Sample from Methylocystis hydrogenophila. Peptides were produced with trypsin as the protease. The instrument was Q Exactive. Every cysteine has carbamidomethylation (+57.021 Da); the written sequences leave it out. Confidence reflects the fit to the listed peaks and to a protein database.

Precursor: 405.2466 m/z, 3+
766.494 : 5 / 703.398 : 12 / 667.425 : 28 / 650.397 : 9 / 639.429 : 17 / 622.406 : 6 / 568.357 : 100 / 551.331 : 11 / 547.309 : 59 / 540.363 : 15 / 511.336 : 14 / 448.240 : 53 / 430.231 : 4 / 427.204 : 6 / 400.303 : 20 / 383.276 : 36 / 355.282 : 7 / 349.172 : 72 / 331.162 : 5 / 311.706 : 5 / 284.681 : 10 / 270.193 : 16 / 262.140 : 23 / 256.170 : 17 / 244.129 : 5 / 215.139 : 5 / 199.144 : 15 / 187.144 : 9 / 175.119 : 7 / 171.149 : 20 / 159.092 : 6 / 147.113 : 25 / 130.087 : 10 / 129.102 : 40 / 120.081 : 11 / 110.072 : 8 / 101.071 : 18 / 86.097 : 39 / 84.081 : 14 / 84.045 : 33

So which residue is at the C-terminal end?
K, that is, lysine.

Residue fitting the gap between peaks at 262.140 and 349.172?
Taking the difference yields 87.032, in agreement with serine (S), residue mass 87.032.

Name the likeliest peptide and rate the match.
{"RILQGVVVSDK": "very strong"}

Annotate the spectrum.
immonium Q-NH3 = 84.045 | immonium K-NH3 = 84.081 | immonium L/I = 86.097 | immonium Q = 101.071 | y1-H2O = 129.102 | y1-NH3 = 130.087 | y1 = 147.113 | int(VV-CO) = 171.149 | int(VV) = 199.144 | y2-H2O = 244.129 | b4++ = 256.170 | y2 = 262.140 | b2 = 270.193 | b5++ = 284.681 | y3-H2O = 331.162 | y3 = 349.172 | a3 = 355.282 | b3 = 383.276 | y4-H2O = 430.231 | y4 = 448.240 | b4 = 511.336 | a5 = 540.363 | y5 = 547.309 | b5-NH3 = 551.331 | b5 = 568.357 | a6 = 639.429 | b6-NH3 = 650.397 | b6 = 667.425 | y7 = 703.398 | b7 = 766.494

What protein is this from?
Small ribosomal subunit protein uS17 (rpsQ, A0A3G8M8H5, Methylocystis rosea), residues 4 to 14.